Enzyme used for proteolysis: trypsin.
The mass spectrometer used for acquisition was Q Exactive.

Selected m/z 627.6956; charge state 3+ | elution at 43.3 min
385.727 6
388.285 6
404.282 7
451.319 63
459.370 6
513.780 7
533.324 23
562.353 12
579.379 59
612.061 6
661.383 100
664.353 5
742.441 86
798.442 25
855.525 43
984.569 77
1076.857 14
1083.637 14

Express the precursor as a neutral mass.
In daltons, 1880.065, from (m/z − 1.00728) × 3.

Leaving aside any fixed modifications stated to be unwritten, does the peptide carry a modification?
Yes, a TMTpro tag on the N-terminus and a TMTpro tag on K10.

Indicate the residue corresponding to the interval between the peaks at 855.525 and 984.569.
Spacing 129.044 -> glutamate (E), residue mass 129.043.

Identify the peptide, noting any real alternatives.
{"[+304.2071]-VEQHVELYQK[+304.2071]": "firm, 99%"}

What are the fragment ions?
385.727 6 ?
388.285 6 ?
404.282 7 b1+
451.319 63 y1+
459.370 6 ?
513.780 7 b6++
533.324 23 b2+
562.353 12 y2-NH3+
579.379 59 y2+
612.061 6 ?
661.383 100 b3+
664.353 5 ?
742.441 86 y3+
798.442 25 b4+
855.525 43 y4+
984.569 77 y5+
1076.857 14 ?
1083.637 14 y6+

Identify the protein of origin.
Transforming growth factor beta-1 proprotein (TGFB1, P01137), residues 164 to 173.